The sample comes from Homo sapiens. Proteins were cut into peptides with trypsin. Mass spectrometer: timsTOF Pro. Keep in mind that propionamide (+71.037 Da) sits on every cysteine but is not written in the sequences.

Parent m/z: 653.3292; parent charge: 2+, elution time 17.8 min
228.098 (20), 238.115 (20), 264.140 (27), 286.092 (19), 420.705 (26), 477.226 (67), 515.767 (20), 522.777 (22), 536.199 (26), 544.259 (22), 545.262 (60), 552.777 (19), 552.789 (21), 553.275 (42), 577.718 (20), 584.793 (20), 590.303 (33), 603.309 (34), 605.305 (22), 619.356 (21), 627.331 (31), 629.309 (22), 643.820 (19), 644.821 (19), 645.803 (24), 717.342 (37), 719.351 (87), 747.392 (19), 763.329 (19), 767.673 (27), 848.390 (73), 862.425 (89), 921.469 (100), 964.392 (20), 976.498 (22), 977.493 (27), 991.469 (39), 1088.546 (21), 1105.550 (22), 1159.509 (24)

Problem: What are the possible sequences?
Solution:
1. SLEKEELCQR | almost certain, 99%

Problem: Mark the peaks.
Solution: 477.226 (y_3), 590.303 (y_4), 719.351 (y_5), 848.390 (y_6), 976.498 (y_7), 1105.550 (y_8), 553.275 (y_8^2+), 544.259 (y_8-H2O^2+), 644.821 (prec-NH3^2+), 977.493 (y_7 13C)

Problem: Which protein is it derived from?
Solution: Intersectin-2 (ITSN2, Q9NZM3), residues 585 to 594.

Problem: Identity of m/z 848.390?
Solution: The peak at m/z 848.390 is y_6: the last 6 residues (EELCQR), charge 1+.

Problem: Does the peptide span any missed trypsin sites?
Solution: Missed sites: 1, after K4.